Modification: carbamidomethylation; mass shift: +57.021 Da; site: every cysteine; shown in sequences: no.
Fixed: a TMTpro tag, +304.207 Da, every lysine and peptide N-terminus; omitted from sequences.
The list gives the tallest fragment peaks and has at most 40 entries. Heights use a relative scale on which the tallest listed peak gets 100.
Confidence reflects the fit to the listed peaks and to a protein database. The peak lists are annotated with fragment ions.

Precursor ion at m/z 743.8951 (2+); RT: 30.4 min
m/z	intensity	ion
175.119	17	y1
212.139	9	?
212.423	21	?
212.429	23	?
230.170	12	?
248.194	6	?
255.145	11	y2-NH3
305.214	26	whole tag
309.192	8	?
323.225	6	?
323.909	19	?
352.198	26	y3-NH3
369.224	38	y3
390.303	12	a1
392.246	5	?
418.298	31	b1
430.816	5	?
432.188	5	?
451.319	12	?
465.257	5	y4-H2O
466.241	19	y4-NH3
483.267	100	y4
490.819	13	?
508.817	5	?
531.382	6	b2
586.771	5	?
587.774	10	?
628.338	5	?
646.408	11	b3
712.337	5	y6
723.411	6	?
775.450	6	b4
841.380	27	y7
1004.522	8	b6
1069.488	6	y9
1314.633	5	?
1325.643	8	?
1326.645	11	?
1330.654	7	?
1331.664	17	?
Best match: ILDENDNPPR 99%
Formula: C57[13C]7H104N16[15N]2O22
Precursor mass error: +0.6 ppm
Matched intensity: 61%
Cleavages seen: 7 of 9
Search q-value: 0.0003
Protein's organism: Rattus norvegicus
Neutral mass: 1485.776 Da
Order not fixed by the main ion series: N5-D6

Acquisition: Sample: Rattus norvegicus. Peptides were produced with trypsin as the protease. MS instrument: Orbitrap Fusion | fragmentation: HCD.